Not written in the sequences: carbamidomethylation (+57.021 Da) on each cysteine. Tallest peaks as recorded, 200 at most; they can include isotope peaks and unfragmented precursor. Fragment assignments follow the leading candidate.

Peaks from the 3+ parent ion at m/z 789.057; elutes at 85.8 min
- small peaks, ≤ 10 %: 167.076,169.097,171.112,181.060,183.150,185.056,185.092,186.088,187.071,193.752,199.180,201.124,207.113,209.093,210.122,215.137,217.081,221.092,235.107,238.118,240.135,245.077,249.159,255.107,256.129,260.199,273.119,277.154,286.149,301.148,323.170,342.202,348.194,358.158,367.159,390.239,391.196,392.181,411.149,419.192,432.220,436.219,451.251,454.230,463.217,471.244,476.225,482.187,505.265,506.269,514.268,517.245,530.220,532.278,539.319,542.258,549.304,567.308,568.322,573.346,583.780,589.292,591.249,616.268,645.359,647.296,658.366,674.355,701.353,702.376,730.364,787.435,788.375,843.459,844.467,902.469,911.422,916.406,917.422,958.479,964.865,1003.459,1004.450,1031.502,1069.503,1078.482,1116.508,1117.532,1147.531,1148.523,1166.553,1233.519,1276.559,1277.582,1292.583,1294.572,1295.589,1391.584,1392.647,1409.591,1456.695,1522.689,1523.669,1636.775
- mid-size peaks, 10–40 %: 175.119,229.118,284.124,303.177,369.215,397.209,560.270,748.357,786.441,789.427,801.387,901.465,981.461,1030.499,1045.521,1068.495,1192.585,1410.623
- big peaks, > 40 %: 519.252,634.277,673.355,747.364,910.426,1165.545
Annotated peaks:
mz,ion
175.119,y1
303.177,y2
432.220,y3
519.252,y4
634.277,y5
747.364,y6
910.426,y7
981.461,y8
1068.495,y9
1165.545,y10
1294.572,y11
1522.689,y13
171.112,b2
454.230,b5
567.308,b6
730.364,b7
843.459,b8
286.149,y2-NH3
616.268,y5-H2O
1147.531,y10-H2O
1148.523,y10-NH3
1276.559,y11-H2O
1391.584,y12-H2O
436.219,b5-H2O
549.304,b6-H2O
539.319,a6
702.376,a7
169.097,PA internal
185.092,PS internal
187.071,AD internal
201.124,DI-CO internal
207.113,AY-CO internal
217.081,SE internal
229.118,DI internal
235.107,AY internal
238.118,PSA-H2O internal
245.077,DE internal
249.159,IY-CO internal
256.129,PSA internal
277.154,IY internal
284.124,PAD internal
342.202,LID internal
348.194,AYL internal
358.158,IDE internal
390.239,IYL internal
392.181,DIY internal
397.209,IPAD internal
419.192,PSAY internal
463.217,ADIY internal
471.244,LIDE internal
505.265,DIYL internal
532.278,PSAYL internal
560.270,PADIY internal
673.355,PADIYL internal
506.269,DIYL internal M+1
674.355,PADIYL internal M+1
844.467,b8 M+1
911.422,y7 M+1
1069.503,y9 M+1
1166.553,y10 M+1
Call: GIPADIYLIDEPSAYLDSEQR
Confidence in the match: high, 98%
PTMs: none; Formula: C105H161N25O37; Matched intensity: 69%; Organism: Sordaria macrospora; Peptide ends: one end was not made by the enzyme

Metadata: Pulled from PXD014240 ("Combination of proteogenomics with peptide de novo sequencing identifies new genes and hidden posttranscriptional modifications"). organism=Sordaria macrospora. The sample: strain: R19027 (wild type); genotype: wild type; genome: PRJNA391581; material: mycelium; time: 7 days; medium: BMM liquid medium; method: trypsin digestion, pH 8. Digestion was done with trypsin.